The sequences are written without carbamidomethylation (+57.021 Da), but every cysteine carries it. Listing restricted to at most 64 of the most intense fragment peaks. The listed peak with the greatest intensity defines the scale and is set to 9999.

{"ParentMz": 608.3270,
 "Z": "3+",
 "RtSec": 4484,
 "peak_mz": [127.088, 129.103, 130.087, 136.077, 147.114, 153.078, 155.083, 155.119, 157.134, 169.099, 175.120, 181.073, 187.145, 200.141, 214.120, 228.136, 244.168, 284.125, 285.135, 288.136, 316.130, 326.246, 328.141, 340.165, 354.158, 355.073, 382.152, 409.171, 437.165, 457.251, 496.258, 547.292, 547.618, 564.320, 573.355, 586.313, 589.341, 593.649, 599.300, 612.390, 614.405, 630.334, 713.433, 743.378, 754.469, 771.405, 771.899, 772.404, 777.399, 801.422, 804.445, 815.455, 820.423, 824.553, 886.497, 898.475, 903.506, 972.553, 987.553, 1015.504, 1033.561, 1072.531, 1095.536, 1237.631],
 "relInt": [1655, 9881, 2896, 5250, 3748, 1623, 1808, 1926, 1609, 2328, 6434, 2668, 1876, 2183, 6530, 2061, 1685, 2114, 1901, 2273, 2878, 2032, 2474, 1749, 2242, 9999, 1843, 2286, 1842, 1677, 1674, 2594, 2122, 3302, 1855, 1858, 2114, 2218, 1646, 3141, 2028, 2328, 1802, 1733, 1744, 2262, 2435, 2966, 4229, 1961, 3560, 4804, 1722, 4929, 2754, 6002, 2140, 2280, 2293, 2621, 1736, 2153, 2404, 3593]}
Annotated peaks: 147.11 y1 +K, 457.25 y3 +YF, 801.42 y7, 898.48 y8 +P, 1237.63 y11 +PNQ, 214.12 b2 +VN, 129.10 y1-H2O, 130.09 y1-NH3, 136.08 Y immonium
Possible peptides:
* VNIMKPNQPSGSIYFK (very likely)
PTMs: none
Calculated monoisotopic mass: 1821.9447 Da
Explained intensity: 23%
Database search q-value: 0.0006
From protein: Vitellogenin domain-containing protein (IscW_ISCW004526, B7PH02)
Location: 617-632
Protein's organism: Ixodes scapularis
Order not fixed by the main ion series: V1-N2, I3-K5, P6-Q8, S10-I13, Y14-F15

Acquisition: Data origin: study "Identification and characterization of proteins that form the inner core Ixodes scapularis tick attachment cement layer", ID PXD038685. Species in the dataset: Ixodes scapularis and Oryctolagus cuniculus. The digest was prepared with trypsin. Spectra from Q Exactive HF.